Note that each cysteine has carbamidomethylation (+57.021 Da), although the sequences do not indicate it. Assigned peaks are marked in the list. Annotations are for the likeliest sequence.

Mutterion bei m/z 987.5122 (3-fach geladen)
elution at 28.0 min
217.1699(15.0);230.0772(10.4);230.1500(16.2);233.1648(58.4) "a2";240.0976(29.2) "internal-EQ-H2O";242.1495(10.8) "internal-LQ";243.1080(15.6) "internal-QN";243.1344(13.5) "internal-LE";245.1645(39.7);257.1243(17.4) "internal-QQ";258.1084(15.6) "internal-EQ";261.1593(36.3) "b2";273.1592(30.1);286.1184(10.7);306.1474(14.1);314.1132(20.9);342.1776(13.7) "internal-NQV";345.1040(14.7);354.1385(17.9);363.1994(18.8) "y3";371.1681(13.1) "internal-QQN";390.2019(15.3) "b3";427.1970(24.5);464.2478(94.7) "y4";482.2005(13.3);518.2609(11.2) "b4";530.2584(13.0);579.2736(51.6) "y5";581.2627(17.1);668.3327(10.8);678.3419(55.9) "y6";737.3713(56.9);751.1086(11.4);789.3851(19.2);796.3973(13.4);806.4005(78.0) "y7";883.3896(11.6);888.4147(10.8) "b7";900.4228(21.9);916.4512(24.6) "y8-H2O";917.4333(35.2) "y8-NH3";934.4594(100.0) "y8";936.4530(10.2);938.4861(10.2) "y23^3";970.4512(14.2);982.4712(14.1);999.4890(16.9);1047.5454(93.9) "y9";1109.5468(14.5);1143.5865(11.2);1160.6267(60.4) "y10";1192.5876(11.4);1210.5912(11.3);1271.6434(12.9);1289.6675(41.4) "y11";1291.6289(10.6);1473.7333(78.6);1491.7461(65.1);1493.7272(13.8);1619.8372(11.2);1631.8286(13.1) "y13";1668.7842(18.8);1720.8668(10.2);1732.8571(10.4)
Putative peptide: FLEQQNQVLQTK(+27.99)WELLQQVDTSTR
Confidence in the match: low
Alternative assignments: FLEQQNQVLQT(+27.99)KWELLQQVDTSTR, very low

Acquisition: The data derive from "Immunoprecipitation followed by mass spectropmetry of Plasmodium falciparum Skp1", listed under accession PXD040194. Sample from Plasmodium falciparum 3D7. Protease: trypsin. Setup: Q Exactive HF, HCD.